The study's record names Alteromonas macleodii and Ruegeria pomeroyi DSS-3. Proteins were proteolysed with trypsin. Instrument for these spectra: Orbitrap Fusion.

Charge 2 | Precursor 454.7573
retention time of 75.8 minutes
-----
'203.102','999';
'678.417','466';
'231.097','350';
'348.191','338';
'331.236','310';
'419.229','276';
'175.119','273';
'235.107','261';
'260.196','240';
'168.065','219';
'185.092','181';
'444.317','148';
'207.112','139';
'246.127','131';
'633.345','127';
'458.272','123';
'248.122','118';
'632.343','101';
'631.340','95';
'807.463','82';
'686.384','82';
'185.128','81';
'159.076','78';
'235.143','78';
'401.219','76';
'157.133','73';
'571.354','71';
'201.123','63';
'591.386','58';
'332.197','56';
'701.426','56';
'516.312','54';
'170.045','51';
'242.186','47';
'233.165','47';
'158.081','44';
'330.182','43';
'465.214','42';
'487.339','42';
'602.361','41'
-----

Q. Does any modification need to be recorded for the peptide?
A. None.

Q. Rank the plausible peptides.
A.
#1 TESFIALK (99%)

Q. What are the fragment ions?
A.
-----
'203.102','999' [a2];
'678.417','466' [y6];
'231.097','350' [b2];
'348.191','338' [SFI internal];
'331.236','310' [y3];
'419.229','276' [SFIA internal];
'175.119','273' [n/a];
'235.107','261' [SF internal];
'260.196','240' [y2];
'168.065','219' [n/a];
'185.092','181' [n/a];
'444.317','148' [y4];
'207.112','139' [SF-CO internal];
'246.127','131' [n/a];
'633.345','127' [n/a];
'458.272','123' [n/a];
'248.122','118' [n/a];
'632.343','101' [n/a];
'631.340','95' [n/a];
'807.463','82' [y7];
'686.384','82' [n/a];
'185.128','81' [IA internal];
'159.076','78' [n/a];
'235.143','78' [n/a];
'401.219','76' [n/a];
'157.133','73' [IA-CO internal];
'571.354','71' [n/a];
'201.123','63' [n/a];
'591.386','58' [y5];
'332.197','56' [FIA internal];
'701.426','56' [n/a];
'516.312','54' [n/a];
'170.045','51' [n/a];
'242.186','47' [y2-H2O];
'233.165','47' [n/a];
'158.081','44' [n/a];
'330.182','43' [SFI-H2O internal];
'465.214','42' [n/a];
'487.339','42' [n/a];
'602.361','41' [n/a]
-----

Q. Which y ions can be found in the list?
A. y2, y3, y4, y5, y6 and y7.